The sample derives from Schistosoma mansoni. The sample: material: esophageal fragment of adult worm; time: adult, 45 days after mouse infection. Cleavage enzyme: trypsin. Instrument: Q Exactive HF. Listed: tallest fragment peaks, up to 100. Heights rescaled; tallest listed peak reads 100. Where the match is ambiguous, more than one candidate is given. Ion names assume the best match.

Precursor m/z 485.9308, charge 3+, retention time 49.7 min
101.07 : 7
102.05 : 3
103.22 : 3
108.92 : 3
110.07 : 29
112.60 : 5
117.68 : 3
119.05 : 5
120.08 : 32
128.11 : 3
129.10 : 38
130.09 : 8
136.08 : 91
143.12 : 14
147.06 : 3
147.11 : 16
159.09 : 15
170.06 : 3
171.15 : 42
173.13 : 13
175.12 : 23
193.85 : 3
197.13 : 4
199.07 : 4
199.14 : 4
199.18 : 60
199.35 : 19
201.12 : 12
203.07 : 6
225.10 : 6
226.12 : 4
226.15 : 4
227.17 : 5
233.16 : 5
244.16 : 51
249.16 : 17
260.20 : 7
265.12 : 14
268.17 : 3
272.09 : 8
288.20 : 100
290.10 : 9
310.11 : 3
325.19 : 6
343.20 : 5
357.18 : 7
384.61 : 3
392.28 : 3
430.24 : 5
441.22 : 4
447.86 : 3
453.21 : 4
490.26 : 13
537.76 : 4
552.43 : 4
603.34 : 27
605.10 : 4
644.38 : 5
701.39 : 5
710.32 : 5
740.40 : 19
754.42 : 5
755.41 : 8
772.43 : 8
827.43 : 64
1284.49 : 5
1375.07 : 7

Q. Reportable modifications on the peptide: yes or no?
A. The answer is no.

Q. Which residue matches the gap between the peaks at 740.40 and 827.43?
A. The two peaks differ by 87.03; this matches serine (S), residue mass 87.03.

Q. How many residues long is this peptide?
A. Its length is 13 residues.

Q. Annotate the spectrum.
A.
- 175.12: y1
- 288.20: y2
- 490.26: y4
- 603.34: y5
- 740.40: y6
- 827.43: y7
- 227.17: b2
- 199.18: a2
- 272.09: internal SDS-18
- 290.10: internal SDS
- 453.21: internal HLSD
- 110.07: imm H

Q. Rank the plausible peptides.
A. IISDSISHLSDLR
Match confidence: 0.99

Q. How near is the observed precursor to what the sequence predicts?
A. By calculation the m/z is 485.9316, which means an error of -1.6 ppm.

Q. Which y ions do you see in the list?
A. y1, y2, y4, y5, y6 and y7.

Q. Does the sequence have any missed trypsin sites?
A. None were missed.